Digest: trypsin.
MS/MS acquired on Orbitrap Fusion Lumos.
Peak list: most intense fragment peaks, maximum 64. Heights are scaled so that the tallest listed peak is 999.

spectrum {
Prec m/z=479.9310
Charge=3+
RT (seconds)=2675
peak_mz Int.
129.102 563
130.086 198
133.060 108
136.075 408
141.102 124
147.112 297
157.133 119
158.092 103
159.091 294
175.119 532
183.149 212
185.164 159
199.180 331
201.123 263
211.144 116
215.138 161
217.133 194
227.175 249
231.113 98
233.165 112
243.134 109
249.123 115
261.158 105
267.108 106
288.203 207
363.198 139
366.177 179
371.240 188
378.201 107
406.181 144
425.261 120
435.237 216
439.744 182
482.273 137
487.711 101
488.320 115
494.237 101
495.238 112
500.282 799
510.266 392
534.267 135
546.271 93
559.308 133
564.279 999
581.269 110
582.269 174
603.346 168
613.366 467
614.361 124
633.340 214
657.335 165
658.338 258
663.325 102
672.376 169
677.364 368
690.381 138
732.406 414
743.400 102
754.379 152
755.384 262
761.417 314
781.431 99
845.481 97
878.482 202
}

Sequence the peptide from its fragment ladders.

At charge 3+, a precursor m/z of 479.9310 gives a neutral mass of 1436.771 Da.

y series, C-terminal end first, starting from the mass of water plus a proton (19.018):
y1 175.119: +156.101 = R
y2 288.203: +113.084 = L/I
y3 435.237: +147.034 = M(+15.99)
y4 564.279: +129.042 = E
y5 677.364: +113.085 = L/I
From the end of the y ladder to the whole peptide (MH+): 760.41 = an open gap

Reading from the N-terminal end, the b series starts at a proton (1.007):
b ion 488.320: +487.313 = an open gap
b ion 603.346: +115.026 = D
b ion 690.381: +87.035 = S
b ion 761.417: +71.036 = A

That gives <gap 487.313>DSALEM[+15.9949]LR; these steps do not settle the rest. Any L could be I.

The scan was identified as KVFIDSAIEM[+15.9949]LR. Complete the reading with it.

Gap 487.313 -> KVFI (487.316)
The peptide's calculated mass is 1436.770 Da.

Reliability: confident
Assigned peaks:
  158.092 y1-NH3
  175.119 y1
  211.144 b2-NH3
  288.203 y2
  371.240 y3-CH4SO
  435.237 y3
  488.320 b4
  500.282 y4-CH4SO
  546.271 y4-H2O
  564.279 y4
  603.346 b5
  613.366 y5-CH4SO
  672.376 b6-H2O
  677.364 y5
  690.381 b6
  743.400 b7-H2O
  761.417 b7